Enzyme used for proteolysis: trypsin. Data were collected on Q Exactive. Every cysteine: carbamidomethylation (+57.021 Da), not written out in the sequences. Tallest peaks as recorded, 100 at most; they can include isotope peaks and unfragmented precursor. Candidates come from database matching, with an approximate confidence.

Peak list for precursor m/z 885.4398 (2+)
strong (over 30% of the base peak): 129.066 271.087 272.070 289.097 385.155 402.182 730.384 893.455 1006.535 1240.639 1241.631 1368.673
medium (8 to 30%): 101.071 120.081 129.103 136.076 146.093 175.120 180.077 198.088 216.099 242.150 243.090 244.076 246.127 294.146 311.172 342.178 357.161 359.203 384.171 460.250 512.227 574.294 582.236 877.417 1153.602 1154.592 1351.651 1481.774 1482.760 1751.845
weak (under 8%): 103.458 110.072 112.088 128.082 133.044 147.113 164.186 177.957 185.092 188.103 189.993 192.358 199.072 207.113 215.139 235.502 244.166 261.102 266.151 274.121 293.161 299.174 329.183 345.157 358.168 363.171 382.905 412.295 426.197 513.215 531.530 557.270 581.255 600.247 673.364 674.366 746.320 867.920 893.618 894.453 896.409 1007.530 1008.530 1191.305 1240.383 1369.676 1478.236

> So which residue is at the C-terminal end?
R = arginine.

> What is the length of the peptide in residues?
The peptide is 15 residues long.

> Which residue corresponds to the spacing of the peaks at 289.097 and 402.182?
Peak-to-peak difference 113.085; matches leucine or isoleucine (L/I), residue mass 113.084.

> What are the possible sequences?
  QCLQSFIYGVNTPSR | confident

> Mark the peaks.
175.120 -> y1 +R | 359.203 -> y3 +PS | 460.250 -> y4 +T | 574.294 -> y5 +N | 673.364 -> y6 +V | 730.384 -> y7 +G | 893.455 -> y8 +Y | 1006.535 -> y9 +I | 1153.602 -> y10 +F | 1240.639 -> y11 +S | 1368.673 -> y12 +Q | 1481.774 -> y13 +L | 289.097 -> b2 +QC | 402.182 -> b3 +L | 877.417 -> b7 | 342.178 -> y3-NH3 | 557.270 -> y5-NH3 | 1351.651 -> y12-NH3 | 271.087 -> b2-H2O | 272.070 -> b2-NH3 | 384.171 -> b3-H2O | 385.155 -> b3-NH3 | 512.227 -> b4-H2O | 513.215 -> b4-NH3 | 600.247 -> b5-NH3 | 746.320 -> b6-H2O | 101.071 -> a1 | 261.102 -> a2 | 185.092 -> internal PS | 188.103 -> internal QS-CO | 198.088 -> internal QS-H2O | 216.099 -> internal QS | 242.150 -> internal LQ | 246.127 -> internal CL-CO | 274.121 -> internal CL | 311.172 -> internal LQS-H2O | 329.183 -> internal LQS | 112.088 -> imm R-NH3 | 120.081 -> imm F | 133.044 -> imm C(cam) | 136.076 -> imm Y | 674.366 -> y6 iso1 | 894.453 -> y8 iso1 | 1007.530 -> y9 iso1 | 1369.676 -> y12 iso1

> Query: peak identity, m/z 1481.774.
Peak at m/z 1481.774, assigned y13: the last 13 residues (LQSFIYGVNTPSR), charge 1+.

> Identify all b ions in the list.
b2, b3 and b7.

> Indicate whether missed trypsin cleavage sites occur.
Missed sites: 0.

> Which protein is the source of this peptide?
Anaerobic ribonucleoside-triphosphate reductase (nrdD, A0A0B7GYI7, Treponema phagedenis), residues 283 to 297 (other genes whose proteins hold it: 1).